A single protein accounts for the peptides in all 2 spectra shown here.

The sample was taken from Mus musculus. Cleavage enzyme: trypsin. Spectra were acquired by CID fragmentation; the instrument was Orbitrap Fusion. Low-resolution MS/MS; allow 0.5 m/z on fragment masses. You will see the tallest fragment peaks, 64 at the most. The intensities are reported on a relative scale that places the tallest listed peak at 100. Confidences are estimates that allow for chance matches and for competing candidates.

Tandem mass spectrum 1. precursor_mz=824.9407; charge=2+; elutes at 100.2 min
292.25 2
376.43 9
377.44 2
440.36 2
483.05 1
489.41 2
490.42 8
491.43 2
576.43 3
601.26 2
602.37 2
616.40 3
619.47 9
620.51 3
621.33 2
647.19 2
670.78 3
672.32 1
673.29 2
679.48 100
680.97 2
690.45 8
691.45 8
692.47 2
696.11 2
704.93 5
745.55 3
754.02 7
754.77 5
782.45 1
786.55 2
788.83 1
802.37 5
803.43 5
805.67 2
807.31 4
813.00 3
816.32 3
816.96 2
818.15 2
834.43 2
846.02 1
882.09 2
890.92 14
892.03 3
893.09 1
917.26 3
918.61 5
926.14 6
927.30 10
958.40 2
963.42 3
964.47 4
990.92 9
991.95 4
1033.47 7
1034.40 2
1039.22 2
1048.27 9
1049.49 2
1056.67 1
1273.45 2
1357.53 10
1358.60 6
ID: YQPNIDVQDSIK[+229.1629]
Match probability: 99%
Peak assignments:
- y1, 376.43
- y2, 489.41
- y3, 576.43
- y4, 691.45
- y6, 918.61
- y7, 1033.47
- y10, 1357.53
- y10(2+), 679.48
- b2, 292.25
- b5, 616.40
- y1 M+1, 377.44
- y4 M+1, 692.47
- y7 M+1, 1034.40
- y10 M+1, 1358.60

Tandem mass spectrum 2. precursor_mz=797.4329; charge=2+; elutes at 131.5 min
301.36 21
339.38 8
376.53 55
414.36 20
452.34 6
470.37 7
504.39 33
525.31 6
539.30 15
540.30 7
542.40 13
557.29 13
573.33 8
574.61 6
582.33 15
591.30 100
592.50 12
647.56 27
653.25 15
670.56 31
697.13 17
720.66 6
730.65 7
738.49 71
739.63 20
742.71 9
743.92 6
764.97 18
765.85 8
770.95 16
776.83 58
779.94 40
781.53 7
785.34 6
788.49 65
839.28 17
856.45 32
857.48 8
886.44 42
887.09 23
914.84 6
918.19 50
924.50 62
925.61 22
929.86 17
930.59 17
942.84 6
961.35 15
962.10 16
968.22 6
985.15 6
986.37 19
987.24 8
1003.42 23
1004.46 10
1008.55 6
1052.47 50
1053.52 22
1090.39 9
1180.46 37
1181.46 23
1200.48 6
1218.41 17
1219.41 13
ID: SNVIQQWFSQK[+229.1629]
Match probability: 99%
Peak assignments:
- y1, 376.53
- y2, 504.39
- y3, 591.30
- y4, 738.49
- y5, 924.50
- y6, 1052.47
- y7, 1180.46
- y8(2+), 647.56
- y9(2+), 697.13
- b3, 301.36
- b4, 414.36
- b5, 542.40
- b6, 670.56
- b7, 856.45
- b8, 1003.42
- b9, 1090.39
- y3-18, 573.33
- y4-18, 720.66
- b5-17, 525.31
- b6-17, 653.25
- b8-17, 986.37
- b10-18, 1200.48
- precursor-18(2+), 788.49
- y3 M+1, 592.50
- y4 M+1, 739.63
- b7 M+1, 857.48
- y5 M+1, 925.61
- b8-17 M+1, 987.24
- b8 M+1, 1004.46
- y6 M+1, 1053.52
- y7 M+1, 1181.46

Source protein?
CD109 antigen (Cd109, Q8R422).

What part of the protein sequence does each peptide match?
SNVIQQWFSQK (172-182), YQPNIDVQDSIK (1064-1075).

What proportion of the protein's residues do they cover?
Sequence coverage is 2% (23 of 1442 residues).